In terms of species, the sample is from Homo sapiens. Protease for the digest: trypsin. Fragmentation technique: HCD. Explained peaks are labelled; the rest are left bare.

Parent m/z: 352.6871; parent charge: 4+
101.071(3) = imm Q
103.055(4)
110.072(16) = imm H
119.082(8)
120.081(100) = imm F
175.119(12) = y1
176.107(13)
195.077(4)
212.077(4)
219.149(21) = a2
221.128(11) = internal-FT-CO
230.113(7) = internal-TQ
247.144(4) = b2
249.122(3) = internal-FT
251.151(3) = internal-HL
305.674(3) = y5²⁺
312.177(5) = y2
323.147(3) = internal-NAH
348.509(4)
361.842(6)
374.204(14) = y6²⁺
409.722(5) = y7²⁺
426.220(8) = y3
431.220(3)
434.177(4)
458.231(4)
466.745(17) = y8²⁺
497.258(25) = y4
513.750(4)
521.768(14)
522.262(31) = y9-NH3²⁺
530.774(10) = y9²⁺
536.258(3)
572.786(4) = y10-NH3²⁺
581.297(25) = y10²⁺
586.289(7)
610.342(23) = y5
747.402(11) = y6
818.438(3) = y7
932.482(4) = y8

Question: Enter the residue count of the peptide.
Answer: The peptide has 12 residues.

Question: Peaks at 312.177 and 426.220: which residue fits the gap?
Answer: The distance between the peaks is 114.043, which fits the residue mass of asparagine (N), 114.043.

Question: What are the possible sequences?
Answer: VFTQNAHLANHR
ID confidence: very high, 99%

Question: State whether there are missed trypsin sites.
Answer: The peptide contains none.

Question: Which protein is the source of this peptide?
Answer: Zinc finger protein 160 (ZNF160, Q9HCG1), residues 741 to 752.

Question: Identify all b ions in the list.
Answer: b2.